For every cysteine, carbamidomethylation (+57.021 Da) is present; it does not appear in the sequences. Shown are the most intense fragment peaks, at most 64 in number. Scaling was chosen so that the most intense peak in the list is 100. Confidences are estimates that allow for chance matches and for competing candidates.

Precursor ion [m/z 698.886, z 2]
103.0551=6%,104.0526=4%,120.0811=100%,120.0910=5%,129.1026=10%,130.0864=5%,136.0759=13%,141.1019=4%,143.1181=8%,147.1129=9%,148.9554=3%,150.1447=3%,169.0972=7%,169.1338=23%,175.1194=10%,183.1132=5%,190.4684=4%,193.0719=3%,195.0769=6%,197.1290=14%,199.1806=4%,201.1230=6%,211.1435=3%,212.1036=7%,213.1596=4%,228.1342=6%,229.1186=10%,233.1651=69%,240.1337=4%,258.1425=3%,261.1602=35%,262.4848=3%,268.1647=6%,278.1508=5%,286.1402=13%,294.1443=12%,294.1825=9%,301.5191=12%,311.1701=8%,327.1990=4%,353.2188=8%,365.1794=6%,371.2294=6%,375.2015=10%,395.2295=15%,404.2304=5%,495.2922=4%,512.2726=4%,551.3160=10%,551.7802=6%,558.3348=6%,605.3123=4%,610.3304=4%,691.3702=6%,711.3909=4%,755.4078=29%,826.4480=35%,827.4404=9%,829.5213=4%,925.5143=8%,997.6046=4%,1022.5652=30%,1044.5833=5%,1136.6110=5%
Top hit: FLNPVAGFGVTFK 99%
Modifications: none; Chemical formula: C69H101N15O16; Monoisotopic mass: 1395.7551 Da; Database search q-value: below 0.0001; Observed mass: 1395.757 Da
Identified fragments: imm. F at 120.08, y1-H2O at 129.10, y1-NH3 at 130.09, y1 at 147.11, PV-CO internal at 169.13, VT-H2O internal at 183.11, PV internal at 197.13, VT internal at 201.12, NP internal at 212.10, LN internal at 228.13, a2 at 233.17, b2 at 261.16, PVA internal at 268.16, y2 at 294.18, NPV internal at 311.17, b3 at 375.20, y3 at 395.23, y5 at 551.32, y7 at 755.41, y8 at 826.45, y9 at 925.51, y10 at 1022.57, y11 at 1136.61

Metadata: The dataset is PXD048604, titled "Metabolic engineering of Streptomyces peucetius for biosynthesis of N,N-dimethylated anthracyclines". Organism of origin: Streptomyces peucetius subsp. caesius. The sample was digested using trypsin. The mass spectrometer used was Q Exactive HF, with HCD as the fragmentation method.